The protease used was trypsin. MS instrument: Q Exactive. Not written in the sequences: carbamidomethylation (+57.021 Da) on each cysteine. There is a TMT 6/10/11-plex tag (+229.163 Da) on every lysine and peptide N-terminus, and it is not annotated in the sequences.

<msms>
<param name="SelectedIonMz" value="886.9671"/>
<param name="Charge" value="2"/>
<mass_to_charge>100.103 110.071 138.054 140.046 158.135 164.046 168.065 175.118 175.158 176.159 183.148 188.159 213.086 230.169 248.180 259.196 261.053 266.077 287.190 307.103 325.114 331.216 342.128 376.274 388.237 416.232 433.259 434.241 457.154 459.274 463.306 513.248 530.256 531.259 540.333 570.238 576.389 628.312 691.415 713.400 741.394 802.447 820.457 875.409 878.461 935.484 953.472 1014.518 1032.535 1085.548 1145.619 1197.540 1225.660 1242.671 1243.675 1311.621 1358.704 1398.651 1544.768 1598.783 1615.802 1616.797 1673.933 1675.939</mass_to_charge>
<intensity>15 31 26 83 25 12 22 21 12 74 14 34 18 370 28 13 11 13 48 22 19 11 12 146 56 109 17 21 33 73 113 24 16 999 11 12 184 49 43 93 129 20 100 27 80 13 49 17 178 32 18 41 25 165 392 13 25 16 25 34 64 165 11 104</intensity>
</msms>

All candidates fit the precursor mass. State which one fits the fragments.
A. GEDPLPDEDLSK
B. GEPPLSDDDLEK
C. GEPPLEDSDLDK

Candidate A.

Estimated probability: 99%
Peak labels:
213.086 internal DP
230.169 whole tag
259.196 a1
287.190 b1
342.128 internal EDP
376.274 y1
388.237 a2
416.232 b2
457.154 internal PDED
463.306 y2
513.248 b3-H2O
531.259 b3
570.238 internal PDEDL
576.389 y3
628.312 b4
691.415 y4
713.400 a5
741.394 b5
802.447 y5-H2O
820.457 y5
935.484 y6
953.472 b7
1014.518 y7-H2O
1032.535 y7
1145.619 y8
1197.540 b9
1242.671 y9